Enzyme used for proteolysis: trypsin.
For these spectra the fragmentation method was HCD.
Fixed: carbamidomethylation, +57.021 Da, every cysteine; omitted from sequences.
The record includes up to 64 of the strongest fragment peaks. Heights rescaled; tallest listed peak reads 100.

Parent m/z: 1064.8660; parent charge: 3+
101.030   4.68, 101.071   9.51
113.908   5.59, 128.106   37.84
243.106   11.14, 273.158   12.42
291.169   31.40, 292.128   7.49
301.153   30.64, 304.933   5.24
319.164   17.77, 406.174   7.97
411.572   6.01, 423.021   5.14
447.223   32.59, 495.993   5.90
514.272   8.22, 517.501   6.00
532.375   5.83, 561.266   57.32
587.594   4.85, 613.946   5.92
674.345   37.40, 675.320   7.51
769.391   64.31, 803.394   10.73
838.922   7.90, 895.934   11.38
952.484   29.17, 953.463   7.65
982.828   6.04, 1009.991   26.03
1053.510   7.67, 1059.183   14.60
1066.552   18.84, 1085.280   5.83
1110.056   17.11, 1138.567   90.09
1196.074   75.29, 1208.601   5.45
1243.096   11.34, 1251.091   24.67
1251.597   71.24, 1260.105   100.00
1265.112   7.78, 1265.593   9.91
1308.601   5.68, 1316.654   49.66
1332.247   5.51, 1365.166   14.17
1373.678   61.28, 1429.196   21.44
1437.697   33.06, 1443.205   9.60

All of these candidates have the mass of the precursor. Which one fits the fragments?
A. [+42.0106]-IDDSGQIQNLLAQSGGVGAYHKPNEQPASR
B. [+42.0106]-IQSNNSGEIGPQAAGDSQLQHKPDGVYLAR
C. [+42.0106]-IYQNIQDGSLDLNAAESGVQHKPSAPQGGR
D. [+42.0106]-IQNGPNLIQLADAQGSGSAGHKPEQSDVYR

The answer is C, [+42.0106]-IYQNIQDGSLDLNAAESGVQHKPSAPQGGR. Number of matched b and y ions: 0 for A, 0 for B, 19 for C and 0 for D.

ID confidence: secure, 99%
Matched peaks: imm(Q) (101.071), a1 (128.106), int QN (243.106), a2 (291.169), int YQ (292.128), b2-H2O (301.153), b2 (319.164), b3 (447.223), y5 (514.272), b4 (561.266), b5 (674.345), y8 (769.391), y16(2+) (803.394), y17(2+) (838.922), y18(2+) (895.934), y19(2+) (952.484), y20(2+) (1009.991), prec-NH3(3+) (1059.183), y21(2+) (1066.552), y22(2+) (1110.056), y23(2+) (1138.567), y24(2+) (1196.074), y25-H2O(2+) (1251.091), y25-NH3(2+) (1251.597), y25(2+) (1260.105), y26(2+) (1316.654), y27-NH3(2+) (1365.166), y27(2+) (1373.678), y28-NH3(2+) (1429.196), y28(2+) (1437.697)